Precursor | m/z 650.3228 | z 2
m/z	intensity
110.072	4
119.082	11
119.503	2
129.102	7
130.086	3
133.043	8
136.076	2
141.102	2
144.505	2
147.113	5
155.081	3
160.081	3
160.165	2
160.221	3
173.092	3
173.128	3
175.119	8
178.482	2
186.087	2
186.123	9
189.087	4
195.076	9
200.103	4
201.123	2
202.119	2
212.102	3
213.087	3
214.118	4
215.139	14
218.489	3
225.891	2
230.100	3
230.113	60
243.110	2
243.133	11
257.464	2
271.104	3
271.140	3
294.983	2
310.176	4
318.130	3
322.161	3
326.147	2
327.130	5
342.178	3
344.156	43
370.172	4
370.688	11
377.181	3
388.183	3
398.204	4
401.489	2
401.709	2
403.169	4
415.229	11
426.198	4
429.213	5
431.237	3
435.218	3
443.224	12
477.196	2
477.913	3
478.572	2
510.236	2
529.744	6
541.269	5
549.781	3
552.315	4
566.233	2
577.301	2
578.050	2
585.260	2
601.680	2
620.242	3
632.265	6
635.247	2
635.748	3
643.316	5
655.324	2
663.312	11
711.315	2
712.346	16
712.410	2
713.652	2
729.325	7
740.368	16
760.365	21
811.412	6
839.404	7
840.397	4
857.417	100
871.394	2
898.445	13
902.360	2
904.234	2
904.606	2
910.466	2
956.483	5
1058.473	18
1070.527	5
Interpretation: TQNVPPPMSSNK [0.99]
PTMs: none
Precursor mass error: +1.7 ppm
Explained intensity: 51%
Cleavages seen: 7 of 11
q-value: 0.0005
From protein: Elongator complex protein 1 (A0A0F7ST86)
Position in protein: 446-457
Stretches of unproven order: T1-Q2, P7-M8, S9-N11
Matched peaks: 129.102: y_1-H2O | 130.086: y_1-NH3 | 147.113: y_1 | 186.123: internal NV-CO | 202.119: a_2 | 212.102: b_2-H2O | 213.087: b_2-NH3 | 214.118: internal NV | 230.113: b_2 | 243.110: internal QN | 326.147: b_3-H2O | 327.130: b_3-NH3 | 342.178: internal QNV | 344.156: b_3 | 415.229: a_4 | 426.198: b_4-NH3 | 429.213: y_8^2 | 435.218: y_4 | 443.224: b_4 | 510.236: internal PPPMS | 663.312: y_6 | 760.365: y_7 | 839.404: y_8-H2O | 840.397: y_8-NH3 | 857.417: y_8 | 956.483: y_9 | 1070.527: y_10

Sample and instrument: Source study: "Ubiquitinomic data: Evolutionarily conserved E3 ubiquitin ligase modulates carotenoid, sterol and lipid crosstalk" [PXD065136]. Origin (species): Phaffia rhodozyma. Conditions of this sample: strain: CBS 6938; material: cells; time: 12 h culture; extract: K-ε-GG ubiquitin remnant peptide enrichment. Proteolysis: trypsin. The fragmentation method was HCD, and the measurements were made on Q Exactive HF-X.